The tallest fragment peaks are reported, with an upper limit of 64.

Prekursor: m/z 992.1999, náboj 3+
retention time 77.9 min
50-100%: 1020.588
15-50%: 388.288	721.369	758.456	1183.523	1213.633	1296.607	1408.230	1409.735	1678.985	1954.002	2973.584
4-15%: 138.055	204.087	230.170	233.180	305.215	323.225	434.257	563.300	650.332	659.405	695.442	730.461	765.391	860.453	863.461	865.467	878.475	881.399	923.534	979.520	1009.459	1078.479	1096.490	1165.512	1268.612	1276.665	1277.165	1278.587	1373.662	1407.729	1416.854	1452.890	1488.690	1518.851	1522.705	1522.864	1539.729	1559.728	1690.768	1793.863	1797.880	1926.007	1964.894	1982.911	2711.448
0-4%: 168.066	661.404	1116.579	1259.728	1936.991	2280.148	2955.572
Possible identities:
1. (tmtpro)-EESAC(cam)QSSLPEK(tmtpro)PPMK(tmtpro)PF (confidence 99%)
Mods: a TMTpro tag on the N-terminus, carbamidomethylation on C5, a TMTpro tag on K12 and a TMTpro tag on K16
Precursor error: +0.6 ppm
From protein: Immunoglobulin-binding protein 1 (Igbp1, O08836)
Position in protein: 227-244
Species: Rattus norvegicus
Order not fixed by the main ion series: P10-E11, P14-M15, K16-F18
Assigned peaks: 695.442 -> y_3, 923.534 -> y_5, 1020.588 -> y_6, 1452.890 -> y_7, 1678.985 -> y_9, 434.257 -> b_1, 563.300 -> b_2, 650.332 -> b_3, 721.369 -> b_4, 881.399 -> b_5, 1009.459 -> b_6, 1096.490 -> b_7, 1183.523 -> b_8, 1296.607 -> b_9, 1522.705 -> b_11, 2280.148 -> b_15, 1078.479 -> b_7-H2O, 1165.512 -> b_8-H2O, 1278.587 -> b_9-H2O, 1936.991 -> b_12-H2O, 1268.612 -> a_9, 659.405 -> int PEK(tmtpro), 661.404 -> int PMK(tmtpro), 758.456 -> int K(tmtpro)PPM, 305.215 -> tag ion

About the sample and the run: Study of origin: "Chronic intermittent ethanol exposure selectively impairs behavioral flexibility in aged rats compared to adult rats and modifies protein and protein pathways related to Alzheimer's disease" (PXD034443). The analysed material came from Rattus norvegicus. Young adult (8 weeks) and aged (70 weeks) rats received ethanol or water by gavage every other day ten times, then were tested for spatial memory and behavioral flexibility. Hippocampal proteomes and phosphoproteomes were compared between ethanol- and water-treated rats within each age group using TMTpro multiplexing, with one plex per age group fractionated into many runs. Sample conditions: material: hippocampus; time: young adult (8 weeks old at start); tmt mix: ethanol gavage and water gavage rats; fraction: 4. Digestion was done with trypsin. Instrument | Q Exactive HF.